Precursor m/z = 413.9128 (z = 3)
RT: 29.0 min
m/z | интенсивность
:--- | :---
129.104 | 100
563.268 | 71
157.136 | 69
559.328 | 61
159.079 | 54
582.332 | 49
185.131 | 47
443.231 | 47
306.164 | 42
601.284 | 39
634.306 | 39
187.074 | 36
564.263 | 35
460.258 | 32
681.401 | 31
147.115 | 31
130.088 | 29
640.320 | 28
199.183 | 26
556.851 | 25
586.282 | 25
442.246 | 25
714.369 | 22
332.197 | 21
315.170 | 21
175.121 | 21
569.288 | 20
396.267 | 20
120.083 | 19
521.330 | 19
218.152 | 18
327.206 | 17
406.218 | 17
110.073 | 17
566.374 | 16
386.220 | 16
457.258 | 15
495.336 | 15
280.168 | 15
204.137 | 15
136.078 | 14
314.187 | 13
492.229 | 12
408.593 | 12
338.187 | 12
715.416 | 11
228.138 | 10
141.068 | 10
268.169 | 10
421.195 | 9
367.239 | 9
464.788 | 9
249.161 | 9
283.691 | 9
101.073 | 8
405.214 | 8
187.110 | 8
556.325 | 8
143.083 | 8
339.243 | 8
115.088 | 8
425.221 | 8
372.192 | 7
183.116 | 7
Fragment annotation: 129.104 -> y1-H2O; 559.328 -> y5; 159.079 -> a2; 582.332 -> b6; 443.231 -> y4-NH3; 187.074 -> b2; 460.258 -> y4; 681.401 -> b7; 147.115 -> y1; 130.088 -> y1-NH3; 442.246 -> y4-H2O; 332.197 -> y3; 315.170 -> b3; 396.267 -> KPLG internal; 327.206 -> VVQ internal; 280.168 -> y5++; 204.137 -> y2; 314.187 -> y3-H2O; 715.416 -> y7; 268.169 -> PLG internal; 367.239 -> PLGV internal; 101.073 -> imm(Q); 187.110 -> y2-NH3; 339.243 -> KPL internal
ID: GEKPLGVVQQGK (99%)
Molecular formula: C54H94N16O17
Precursor error: +14.7 ppm
Matched intensity: 45%
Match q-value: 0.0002
Taxon: Carnobacterium maltaromaticum

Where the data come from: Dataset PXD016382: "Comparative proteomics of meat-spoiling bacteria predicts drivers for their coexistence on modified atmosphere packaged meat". Sample conditions: material: bacterial cells; medium: meat simulation medium; time: exponential growth phase. enzyme=trypsin. Note that the data were acquired on Q Exactive HF-X with HCD fragmentation.